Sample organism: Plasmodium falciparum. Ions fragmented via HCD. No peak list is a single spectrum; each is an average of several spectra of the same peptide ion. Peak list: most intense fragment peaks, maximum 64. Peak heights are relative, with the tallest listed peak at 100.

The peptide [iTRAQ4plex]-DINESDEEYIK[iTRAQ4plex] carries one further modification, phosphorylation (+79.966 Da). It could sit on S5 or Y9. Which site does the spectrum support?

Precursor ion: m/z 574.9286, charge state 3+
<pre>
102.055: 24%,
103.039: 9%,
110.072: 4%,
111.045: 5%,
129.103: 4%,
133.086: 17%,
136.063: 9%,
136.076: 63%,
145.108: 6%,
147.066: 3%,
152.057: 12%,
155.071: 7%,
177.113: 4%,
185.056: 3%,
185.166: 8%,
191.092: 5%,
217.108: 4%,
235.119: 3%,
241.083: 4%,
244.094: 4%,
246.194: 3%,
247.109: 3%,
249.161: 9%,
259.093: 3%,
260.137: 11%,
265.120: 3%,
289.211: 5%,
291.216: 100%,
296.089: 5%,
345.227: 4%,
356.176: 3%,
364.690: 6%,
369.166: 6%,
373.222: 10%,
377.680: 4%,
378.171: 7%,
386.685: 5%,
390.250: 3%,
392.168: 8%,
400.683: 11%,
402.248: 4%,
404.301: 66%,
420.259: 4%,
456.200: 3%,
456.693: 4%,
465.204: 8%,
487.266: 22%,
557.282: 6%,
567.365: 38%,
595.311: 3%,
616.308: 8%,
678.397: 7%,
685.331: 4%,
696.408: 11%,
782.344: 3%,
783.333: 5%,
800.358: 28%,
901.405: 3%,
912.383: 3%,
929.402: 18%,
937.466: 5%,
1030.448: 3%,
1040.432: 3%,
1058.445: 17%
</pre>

Site: S5. Peptide: [iTRAQ4plex]-DINES[Phospho]DEEYIK[iTRAQ4plex]. The evidence from y3 at 567.365 and y4 at 696.408 fits S5 and not Y9.

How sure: 0.99
Fragment ions:
102.055  Imm-E
136.076  Imm-Y
145.108  tag ion
241.083  int EE-H2O
244.094  int NE
259.093  int EE
260.137  b1
291.216  y1
345.227  a2
373.222  b2
404.301  y2
487.266  b3
567.365  y3
616.308  b4
678.397  y4-H2O
685.331  b5-H3PO4
696.408  y4
800.358  b6-H3PO4
929.402  b7-H3PO4
1058.445  b8-H3PO4